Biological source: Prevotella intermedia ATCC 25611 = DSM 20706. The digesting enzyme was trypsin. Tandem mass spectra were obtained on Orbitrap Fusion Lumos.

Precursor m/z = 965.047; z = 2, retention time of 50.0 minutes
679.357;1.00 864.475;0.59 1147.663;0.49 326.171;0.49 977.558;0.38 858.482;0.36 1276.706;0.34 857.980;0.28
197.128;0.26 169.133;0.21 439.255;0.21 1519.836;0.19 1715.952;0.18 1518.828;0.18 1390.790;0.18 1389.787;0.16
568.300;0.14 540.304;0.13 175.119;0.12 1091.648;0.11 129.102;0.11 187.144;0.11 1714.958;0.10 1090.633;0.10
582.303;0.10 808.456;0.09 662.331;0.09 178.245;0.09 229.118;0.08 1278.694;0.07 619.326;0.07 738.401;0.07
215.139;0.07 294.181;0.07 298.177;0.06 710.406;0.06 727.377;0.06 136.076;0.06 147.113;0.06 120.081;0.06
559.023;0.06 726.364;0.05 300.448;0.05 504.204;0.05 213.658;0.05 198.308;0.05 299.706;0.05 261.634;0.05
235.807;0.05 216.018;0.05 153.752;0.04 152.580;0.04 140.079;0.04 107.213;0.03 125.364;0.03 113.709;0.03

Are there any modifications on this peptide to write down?
None.

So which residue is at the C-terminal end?
R, that is, arginine.

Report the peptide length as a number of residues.
17 amino acid residues.

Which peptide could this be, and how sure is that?
ITPVELEGLLGKPPFYR
Assignment confidence: 99%
Other contenders: -

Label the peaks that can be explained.
175.119 [y1+], 582.303 [y4+], 679.357 [y5+], 864.475 [y7+], 977.558 [y8+], 1090.633 [y9+], 1147.663 [y10+], 1276.706 [y11+], 1389.787 [y12+], 1518.828 [y13+], 1714.958 [y15+], 857.980 [y15++], 215.139 [b2+], 540.304 [b5+], 662.331 [y5-NH3+], 197.128 [b2-H2O+], 294.181 [b3-H2O+], 187.144 [a2+], 229.118 [int. VE], 298.177 [int. TPV], 326.171 [int. PVE], 439.255 [int. PVEL], 568.300 [int. PVELE], 120.081 [immonium F], 136.076 [immonium Y], 858.482 [y15++ M+1], 1390.790 [y12+ M+1], 1519.836 [y13+ M+1], 1715.952 [y15+ M+1]

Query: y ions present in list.
y1, y4, y5, y7, y8, y9, y10, y11, y12, y13 and y15.

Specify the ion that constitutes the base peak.
m/z 679.357 is identified as y5+, representing the last 5 residues (PPFYR), charge 1+.